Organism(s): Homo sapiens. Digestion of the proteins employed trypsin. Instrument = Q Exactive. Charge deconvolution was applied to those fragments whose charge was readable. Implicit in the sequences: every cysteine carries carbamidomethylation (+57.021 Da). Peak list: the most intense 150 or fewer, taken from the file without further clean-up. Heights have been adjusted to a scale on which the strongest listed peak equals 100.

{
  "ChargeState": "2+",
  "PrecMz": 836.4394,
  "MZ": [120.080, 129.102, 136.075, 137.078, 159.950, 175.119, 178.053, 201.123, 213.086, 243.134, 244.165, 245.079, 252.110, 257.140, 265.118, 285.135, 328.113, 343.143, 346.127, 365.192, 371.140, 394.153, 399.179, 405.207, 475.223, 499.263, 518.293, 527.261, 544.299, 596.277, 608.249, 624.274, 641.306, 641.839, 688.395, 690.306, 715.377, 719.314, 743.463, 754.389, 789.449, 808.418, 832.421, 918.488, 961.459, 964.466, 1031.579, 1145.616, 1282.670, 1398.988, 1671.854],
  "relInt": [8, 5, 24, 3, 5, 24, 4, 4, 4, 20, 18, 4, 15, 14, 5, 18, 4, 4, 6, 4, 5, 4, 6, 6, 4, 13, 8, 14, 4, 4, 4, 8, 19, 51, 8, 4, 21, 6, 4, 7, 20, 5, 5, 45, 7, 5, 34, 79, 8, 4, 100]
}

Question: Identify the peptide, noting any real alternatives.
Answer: {"LEFHNIETGIITER": "firm"}

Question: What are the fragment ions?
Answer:
m/z 1145.616: y10
m/z 641.839: y11^2+
m/z 918.488: y8
m/z 1031.579: y9
m/z 175.119: y1
m/z 715.377: y12^2+
m/z 243.134: b2
m/z 789.449: y7
m/z 641.306: b5
m/z 285.135: int. FH
m/z 252.110: int. HN
m/z 527.261: b4
m/z 257.140: int. FH-CO
m/z 499.263: a4
m/z 688.395: y6
m/z 518.293: y4
m/z 120.080: imm. F
m/z 1282.670: y11
m/z 624.274: b5-NH3
m/z 754.389: b6
m/z 399.179: int. FHN
m/z 405.207: y3
m/z 365.192: int. HNI

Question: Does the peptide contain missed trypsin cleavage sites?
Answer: None present.

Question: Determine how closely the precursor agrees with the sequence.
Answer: Against the calculated m/z of 836.4387, the error is +0.9 ppm.

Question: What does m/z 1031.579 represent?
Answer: The ion observed at m/z 1031.579 is y9. It represents the last 9 residues (IETGIITER), charge 1+.